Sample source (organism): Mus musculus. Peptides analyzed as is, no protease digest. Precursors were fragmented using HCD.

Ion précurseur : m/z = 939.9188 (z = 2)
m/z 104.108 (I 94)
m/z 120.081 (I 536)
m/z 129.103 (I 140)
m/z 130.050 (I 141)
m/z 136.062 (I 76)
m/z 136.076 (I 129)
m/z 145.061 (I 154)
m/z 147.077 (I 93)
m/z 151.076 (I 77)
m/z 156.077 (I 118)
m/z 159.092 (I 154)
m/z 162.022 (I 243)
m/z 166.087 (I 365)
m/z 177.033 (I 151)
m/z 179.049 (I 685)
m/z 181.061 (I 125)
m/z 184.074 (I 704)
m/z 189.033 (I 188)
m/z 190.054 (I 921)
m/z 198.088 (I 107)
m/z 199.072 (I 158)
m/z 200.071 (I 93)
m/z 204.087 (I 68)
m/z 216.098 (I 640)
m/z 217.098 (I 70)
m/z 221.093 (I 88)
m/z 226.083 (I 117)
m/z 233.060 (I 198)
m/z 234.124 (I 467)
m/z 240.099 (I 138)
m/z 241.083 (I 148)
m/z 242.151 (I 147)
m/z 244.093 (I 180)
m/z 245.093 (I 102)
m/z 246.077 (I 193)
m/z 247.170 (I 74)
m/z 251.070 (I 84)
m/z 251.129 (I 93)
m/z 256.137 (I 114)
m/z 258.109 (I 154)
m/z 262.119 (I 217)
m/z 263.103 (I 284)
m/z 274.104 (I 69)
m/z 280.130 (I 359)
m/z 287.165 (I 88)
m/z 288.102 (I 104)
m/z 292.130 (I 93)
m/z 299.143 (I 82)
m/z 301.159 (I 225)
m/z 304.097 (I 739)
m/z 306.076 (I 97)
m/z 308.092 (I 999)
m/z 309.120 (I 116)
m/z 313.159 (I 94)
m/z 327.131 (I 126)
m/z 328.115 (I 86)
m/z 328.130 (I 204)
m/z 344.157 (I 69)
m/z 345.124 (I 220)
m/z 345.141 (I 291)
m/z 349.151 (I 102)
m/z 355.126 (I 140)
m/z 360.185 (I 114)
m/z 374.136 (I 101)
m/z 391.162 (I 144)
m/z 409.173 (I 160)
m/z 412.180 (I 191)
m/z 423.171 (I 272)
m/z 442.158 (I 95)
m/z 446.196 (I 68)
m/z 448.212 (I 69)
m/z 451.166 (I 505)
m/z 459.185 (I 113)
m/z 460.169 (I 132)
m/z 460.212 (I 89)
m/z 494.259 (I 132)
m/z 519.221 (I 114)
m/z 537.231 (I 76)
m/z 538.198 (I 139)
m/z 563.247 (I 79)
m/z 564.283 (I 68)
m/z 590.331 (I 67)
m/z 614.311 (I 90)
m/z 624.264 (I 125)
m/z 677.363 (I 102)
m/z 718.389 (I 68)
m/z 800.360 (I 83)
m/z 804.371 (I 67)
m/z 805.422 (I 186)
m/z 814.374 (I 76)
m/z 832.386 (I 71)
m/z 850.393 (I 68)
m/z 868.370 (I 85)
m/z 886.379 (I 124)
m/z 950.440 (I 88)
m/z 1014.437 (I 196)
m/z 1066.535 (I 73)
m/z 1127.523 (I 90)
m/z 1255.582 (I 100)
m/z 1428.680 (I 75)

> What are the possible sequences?
- (ac)-M(ox)NFSGKYQLQSQENF (0.99)

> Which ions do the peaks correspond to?
immonium F = 120.081 | immonium Y = 136.076 | y1 = 166.087 | b1 = 190.054 | b2-CH4SO = 240.099 | y2-H2O = 262.119 | y2-NH3 = 263.103 | y2 = 280.130 | int FSG = 292.130 | b2 = 304.097 | int SQE-H2O = 327.131 | int QSQ = 344.157 | int SQE = 345.141 | int NFS = 349.151 | y3-H2O = 391.162 | y3 = 409.173 | a3 = 423.171 | b3 = 451.166 | int SQEN = 459.185 | y4-H2O = 519.221 | y4 = 537.231 | b4 = 538.198 | y5 = 624.264 | b13++ = 800.360 | b7-H2O = 868.370 | b7 = 886.379 | b8-CH4SO = 950.440 | b8 = 1014.437 | b9 = 1127.523 | b10 = 1255.582 | y12 = 1428.680

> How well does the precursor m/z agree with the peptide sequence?
The theoretical m/z is 939.9200, which gives an error of -1.3 ppm.

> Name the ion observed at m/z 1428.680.
You are looking at y12 at m/z 1428.680, which corresponds to the last 12 residues (SGKYQLQSQENF), charge 1+.

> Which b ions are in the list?
b1, b2, b3, b4, b7, b8, b9, b10 and b13.